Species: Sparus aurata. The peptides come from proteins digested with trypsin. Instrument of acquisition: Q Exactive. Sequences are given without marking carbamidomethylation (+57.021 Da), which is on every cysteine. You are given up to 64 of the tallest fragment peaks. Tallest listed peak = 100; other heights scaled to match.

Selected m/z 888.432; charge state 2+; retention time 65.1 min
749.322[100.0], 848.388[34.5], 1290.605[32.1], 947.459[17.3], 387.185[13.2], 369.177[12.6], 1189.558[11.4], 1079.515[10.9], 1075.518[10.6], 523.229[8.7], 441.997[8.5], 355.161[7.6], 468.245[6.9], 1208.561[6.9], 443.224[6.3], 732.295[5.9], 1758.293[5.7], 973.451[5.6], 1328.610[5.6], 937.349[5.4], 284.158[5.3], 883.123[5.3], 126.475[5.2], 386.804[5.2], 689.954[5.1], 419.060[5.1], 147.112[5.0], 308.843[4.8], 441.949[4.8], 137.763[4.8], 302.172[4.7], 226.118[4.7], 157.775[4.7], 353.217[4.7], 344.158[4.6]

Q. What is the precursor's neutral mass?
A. In daltons, 1774.849, from (m/z − 1.00728) × 2.

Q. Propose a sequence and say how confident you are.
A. DGITVTNQVVPESCTR, probability 99%

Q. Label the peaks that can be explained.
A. 284.158: internal TVT-H2O | 302.172: internal TVT | 344.158: internal TNQ | 369.177: b4-H2O+ | 387.185: b4+ | 443.224: internal VTNQ | 468.245: b5-H2O+ | 523.229: y4+ | 732.295: y6-NH3+ | 749.322: y6+ | 848.388: y7+ | 947.459: y8+ | 1075.518: y9+ | 1189.558: y10+ | 1290.605: y11+

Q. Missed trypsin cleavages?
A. The peptide contains none.

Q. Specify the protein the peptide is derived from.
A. peptidylprolyl isomerase (FKBP9, A0A671TH76), residues 304 to 319.